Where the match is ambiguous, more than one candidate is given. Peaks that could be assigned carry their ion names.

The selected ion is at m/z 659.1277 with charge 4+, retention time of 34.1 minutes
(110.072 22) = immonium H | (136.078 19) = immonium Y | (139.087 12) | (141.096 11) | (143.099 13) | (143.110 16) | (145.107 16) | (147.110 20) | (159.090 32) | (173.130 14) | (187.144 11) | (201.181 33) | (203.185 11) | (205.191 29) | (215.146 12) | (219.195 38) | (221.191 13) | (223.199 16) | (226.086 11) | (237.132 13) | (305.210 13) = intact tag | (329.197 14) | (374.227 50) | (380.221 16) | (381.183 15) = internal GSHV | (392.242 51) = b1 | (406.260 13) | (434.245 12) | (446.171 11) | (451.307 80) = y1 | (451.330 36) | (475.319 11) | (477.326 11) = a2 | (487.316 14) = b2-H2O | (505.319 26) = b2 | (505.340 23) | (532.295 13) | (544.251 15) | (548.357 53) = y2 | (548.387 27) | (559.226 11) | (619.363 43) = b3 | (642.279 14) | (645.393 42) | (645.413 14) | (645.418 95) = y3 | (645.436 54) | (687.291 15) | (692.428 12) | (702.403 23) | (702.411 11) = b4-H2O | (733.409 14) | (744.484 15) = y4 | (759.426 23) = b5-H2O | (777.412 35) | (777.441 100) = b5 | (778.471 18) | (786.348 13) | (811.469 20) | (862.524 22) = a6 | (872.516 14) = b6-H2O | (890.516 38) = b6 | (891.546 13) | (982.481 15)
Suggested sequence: [iTRAQ8plex]-SLNTGIITVQNYGSHVPPK[iTRAQ8plex]
P(correct): 0.90
Modified residues: an iTRAQ 8-plex tag on the N-terminus and an iTRAQ 8-plex tag on K19
Formula: C104[13C]14H193N31[15N]2O34
Theoretical neutral mass: 2632.4798 Da
Precursor error: +0.7 ppm
Share of listed intensity explained: 43%
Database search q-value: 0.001
Protein's organism: Felis catus
Measured neutral mass: 2632.482 Da
Residues whose order the peaks leave open: T4-G5, I7-H15

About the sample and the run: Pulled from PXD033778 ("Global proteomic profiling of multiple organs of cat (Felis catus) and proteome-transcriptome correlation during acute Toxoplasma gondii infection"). Taxonomy: Felis catus. Experimental condition: time: 7 days post-infection. Proteins were digested with trypsin. Source instrument: TripleTOF 5600.